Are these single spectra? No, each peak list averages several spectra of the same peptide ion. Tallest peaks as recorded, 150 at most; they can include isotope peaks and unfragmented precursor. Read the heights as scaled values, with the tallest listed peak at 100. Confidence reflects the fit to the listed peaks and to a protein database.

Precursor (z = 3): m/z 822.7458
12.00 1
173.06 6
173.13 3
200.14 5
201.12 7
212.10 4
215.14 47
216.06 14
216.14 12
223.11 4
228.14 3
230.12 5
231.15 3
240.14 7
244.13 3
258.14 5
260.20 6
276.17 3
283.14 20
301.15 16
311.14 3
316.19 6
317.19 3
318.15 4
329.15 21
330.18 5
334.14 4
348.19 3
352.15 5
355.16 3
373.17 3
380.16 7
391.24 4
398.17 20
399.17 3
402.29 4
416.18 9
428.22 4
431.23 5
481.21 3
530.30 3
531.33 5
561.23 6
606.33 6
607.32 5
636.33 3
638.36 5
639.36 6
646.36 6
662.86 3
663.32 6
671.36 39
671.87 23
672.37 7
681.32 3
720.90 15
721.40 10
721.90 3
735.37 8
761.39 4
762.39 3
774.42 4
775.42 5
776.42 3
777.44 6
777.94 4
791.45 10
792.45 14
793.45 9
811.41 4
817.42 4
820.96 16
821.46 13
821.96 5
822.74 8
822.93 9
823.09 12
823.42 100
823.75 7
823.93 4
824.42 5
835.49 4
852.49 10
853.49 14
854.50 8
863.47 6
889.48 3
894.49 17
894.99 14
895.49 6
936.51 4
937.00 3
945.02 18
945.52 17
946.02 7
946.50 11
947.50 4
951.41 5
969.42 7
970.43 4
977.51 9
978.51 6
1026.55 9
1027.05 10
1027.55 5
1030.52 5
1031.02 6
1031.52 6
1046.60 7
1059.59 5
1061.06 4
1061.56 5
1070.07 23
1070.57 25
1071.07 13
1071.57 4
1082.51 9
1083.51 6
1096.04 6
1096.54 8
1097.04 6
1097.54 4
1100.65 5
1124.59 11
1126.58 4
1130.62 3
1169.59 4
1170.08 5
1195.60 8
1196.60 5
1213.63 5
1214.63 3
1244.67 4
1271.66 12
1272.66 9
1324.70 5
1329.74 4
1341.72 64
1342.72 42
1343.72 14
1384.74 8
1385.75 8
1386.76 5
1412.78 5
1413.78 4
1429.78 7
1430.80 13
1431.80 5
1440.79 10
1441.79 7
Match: KFMGMDTASILFFNKEGSAMLK
Reliability: secure
Modifications: none
Theoretical neutral mass: 2465.2157 Da
Backbone bonds with an ion: 12 of 21
Residues the ladder does not order: K1-F2, G4-S9, G17-A19, L21-K22
Matched peaks:
260.20,y2
276.17,b2
391.24,y3
606.33,y6
636.33,y11 2+
663.32,b12-NH3 2+
735.37,y7
822.74,precursor 3+
823.09,precursor 3+ 13C
863.47,y8
951.41,b9-H2O
969.42,b9
970.43,b9 13C
977.51,y9
978.51,y9 13C
1030.52,y19 2+
1031.02,y19 2+ 13C
1031.52,y19 2+ 13C2
1082.51,b10
1083.51,b10 13C
1096.04,y20 2+
1096.54,y20 2+ 13C
1097.04,y20 2+ 13C2
1097.54,y20 2+ 13C3
1124.59,y10
1195.60,b11
1196.60,b11 13C
1271.66,y11
1272.66,y11 13C
1384.74,y12
1385.75,y12 13C
1386.76,y12 13C2

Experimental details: The sample is from Escherichia coli. Fragmented using HCD.